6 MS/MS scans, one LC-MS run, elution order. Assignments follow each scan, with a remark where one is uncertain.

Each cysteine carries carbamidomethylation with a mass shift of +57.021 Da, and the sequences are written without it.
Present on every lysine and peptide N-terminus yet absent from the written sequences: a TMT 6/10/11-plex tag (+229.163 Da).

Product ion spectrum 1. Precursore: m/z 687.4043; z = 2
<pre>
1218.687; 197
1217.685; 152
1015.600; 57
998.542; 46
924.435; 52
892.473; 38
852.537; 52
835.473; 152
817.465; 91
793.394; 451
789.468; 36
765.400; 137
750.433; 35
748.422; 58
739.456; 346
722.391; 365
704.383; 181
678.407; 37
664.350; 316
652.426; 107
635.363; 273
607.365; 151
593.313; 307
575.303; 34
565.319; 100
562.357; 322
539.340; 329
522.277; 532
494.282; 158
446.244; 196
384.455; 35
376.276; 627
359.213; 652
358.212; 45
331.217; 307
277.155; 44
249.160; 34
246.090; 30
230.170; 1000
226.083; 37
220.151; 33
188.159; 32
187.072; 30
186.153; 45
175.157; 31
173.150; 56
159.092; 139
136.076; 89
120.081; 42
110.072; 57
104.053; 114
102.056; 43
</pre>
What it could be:
- EYISIYK (prob. 0.99)
Monoisotopic mass: 1372.8008 Da; Bonds covered: 6 of 6; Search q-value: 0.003
Peak labels: 102.056 imm(E), 136.076 imm(Y), 230.170 cleaved tag, 249.160 int(YI-CO), 277.155 int(YI), 331.217 a1, 359.213 b1, 376.276 y1, 494.282 a2, 522.277 b2, 539.340 y2, 607.365 a3, 635.363 b3, 652.426 y3, 678.407 precursor-H2O²⁺, 704.383 b4-H2O, 722.391 b4, 739.456 y4, 817.465 b5-H2O, 835.473 b5, 852.537 y5, 998.542 b6, 1015.600 y6

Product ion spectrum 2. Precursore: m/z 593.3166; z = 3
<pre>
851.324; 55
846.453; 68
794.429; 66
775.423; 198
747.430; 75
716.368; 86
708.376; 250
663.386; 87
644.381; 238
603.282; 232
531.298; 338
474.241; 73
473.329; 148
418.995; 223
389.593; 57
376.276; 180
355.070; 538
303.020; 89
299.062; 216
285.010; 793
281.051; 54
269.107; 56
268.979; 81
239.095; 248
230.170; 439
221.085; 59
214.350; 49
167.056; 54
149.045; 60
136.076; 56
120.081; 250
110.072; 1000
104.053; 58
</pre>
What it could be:
- EDEIFPMNPPK picked at isotope +3 (prob. 0.30)
- EDEIFPMN[Deamidated]PPK picked at isotope +2 (prob. 0.30)
Either deamidation, or the instrument picked a heavier isotope.
Peak labels (first sequence): 104.053 imm(M), 120.081 imm(F), 230.170 cleaved tag, 376.276 y1, 473.329 y2, 474.241 b2, 603.282 b3, 716.368 b4

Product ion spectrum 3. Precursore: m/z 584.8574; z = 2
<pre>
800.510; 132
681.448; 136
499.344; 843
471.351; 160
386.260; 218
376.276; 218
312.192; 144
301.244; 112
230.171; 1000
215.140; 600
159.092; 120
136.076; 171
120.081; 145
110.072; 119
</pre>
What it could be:
- VGLISTGPPV (prob. 0.99)
Monoisotopic mass: 1167.7066 Da; Bonds covered: 5 of 9; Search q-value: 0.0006; Protein: Aminomethyltransferase (amt, Q5XJA4); Cleavage: one end was not made by the enzyme
Peak labels: 215.140 y2, 230.171 cleaved tag, 301.244 a1, 312.192 y3, 386.260 b2, 471.351 a3, 499.344 b3, 681.448 b5-H2O, 800.510 b6

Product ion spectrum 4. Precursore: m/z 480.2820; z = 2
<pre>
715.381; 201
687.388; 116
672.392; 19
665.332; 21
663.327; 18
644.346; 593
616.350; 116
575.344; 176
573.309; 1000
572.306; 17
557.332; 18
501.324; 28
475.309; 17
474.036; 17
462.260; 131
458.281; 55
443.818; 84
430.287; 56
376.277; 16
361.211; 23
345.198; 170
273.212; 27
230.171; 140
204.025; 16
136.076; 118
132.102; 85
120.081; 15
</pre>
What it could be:
- DLDAAIL (prob. 0.99)
Monoisotopic mass: 958.5538 Da; Bonds covered: 6 of 6; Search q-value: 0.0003; Cleavage: one end was not made by the enzyme
Peak labels: 132.102 y1, 230.171 cleaved tag, 345.198 b1, 430.287 a2, 458.281 b2, 573.309 b3, 616.350 a4, 644.346 b4, 687.388 a5, 715.381 b5

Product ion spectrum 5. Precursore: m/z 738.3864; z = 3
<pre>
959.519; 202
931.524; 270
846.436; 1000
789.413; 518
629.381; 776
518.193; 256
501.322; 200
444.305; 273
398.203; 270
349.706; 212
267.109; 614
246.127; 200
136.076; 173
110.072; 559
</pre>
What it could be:
- TLGQCGIICIEDLIHEI (prob. 0.90)
Monoisotopic mass: 2212.1435 Da; Bonds covered: 7 of 16; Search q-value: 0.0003; Protein: Large ribosomal subunit protein uL30 (rpl7, Q6Q417); Cleavage: one end was not made by the enzyme
Peak labels: 110.072 imm(H), 267.109 int(HE), 398.203 y3, 444.305 b2, 501.322 b3, 518.193 int(CIED), 629.381 b4, 789.413 b5, 846.436 b6, 931.524 a7, 959.519 b7

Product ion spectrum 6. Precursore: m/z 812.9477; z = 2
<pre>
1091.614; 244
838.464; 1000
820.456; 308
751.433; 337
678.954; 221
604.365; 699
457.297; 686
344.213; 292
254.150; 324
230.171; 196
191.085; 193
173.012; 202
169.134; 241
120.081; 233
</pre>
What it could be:
- NIFFSPVGISMAL (prob. 0.99)
Monoisotopic mass: 1623.8897 Da; Bonds covered: 6 of 12; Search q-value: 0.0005; Cleavage: one end was not made by the enzyme
Peak labels: 120.081 imm(F), 230.171 cleaved tag, 254.150 int(PVG), 344.213 b1, 457.297 b2, 604.365 b3, 751.433 b4, 820.456 b5-H2O, 838.464 b5, 1091.614 b8

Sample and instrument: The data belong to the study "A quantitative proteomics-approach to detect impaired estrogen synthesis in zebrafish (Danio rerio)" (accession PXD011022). The sample material stems from Danio rerio. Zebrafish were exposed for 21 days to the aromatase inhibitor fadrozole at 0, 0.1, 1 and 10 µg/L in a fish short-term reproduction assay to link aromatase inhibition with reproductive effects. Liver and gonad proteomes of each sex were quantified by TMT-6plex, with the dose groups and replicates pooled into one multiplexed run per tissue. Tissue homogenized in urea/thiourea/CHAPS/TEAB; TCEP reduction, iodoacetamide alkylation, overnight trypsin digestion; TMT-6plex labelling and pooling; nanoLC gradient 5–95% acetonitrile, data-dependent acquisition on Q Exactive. Recorded for this sample: material: liver; time: 21 days exposure. Digest: trypsin. Acquisition was done on Q Exactive.